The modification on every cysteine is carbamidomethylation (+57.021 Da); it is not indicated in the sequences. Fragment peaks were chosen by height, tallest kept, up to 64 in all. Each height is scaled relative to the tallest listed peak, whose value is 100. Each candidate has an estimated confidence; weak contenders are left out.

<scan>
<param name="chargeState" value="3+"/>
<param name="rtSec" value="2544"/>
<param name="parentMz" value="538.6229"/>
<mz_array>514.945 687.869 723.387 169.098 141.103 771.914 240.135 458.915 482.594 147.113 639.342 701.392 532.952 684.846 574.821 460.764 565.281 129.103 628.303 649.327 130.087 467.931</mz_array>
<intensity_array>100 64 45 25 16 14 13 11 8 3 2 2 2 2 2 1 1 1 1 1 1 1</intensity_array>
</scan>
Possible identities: {"APAPELDRFEELVK": "almost certain"}
Intensity explained: 98%
Backbone bonds with an ion: 9 of 13
Explained peaks: 129.103 -> y1-H2O, 130.087 -> y1-NH3, 141.103 -> a2, 147.113 -> y1, 169.098 -> b2, 240.135 -> b3, 458.915 -> y11³⁺, 460.764 -> y7²⁺, 482.594 -> y12³⁺, 514.945 -> y13³⁺, 532.952 -> p-NH3³⁺, 574.821 -> y9²⁺, 628.303 -> b11²⁺, 639.342 -> y10²⁺, 684.846 -> b12²⁺, 687.869 -> y11²⁺, 723.387 -> y12²⁺, 771.914 -> y13²⁺

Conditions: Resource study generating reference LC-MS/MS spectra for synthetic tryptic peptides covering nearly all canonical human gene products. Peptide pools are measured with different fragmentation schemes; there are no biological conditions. Sample conditions: run type: standard. Fragmentation type: HCD. No biological sample was used; the peptides were synthesised.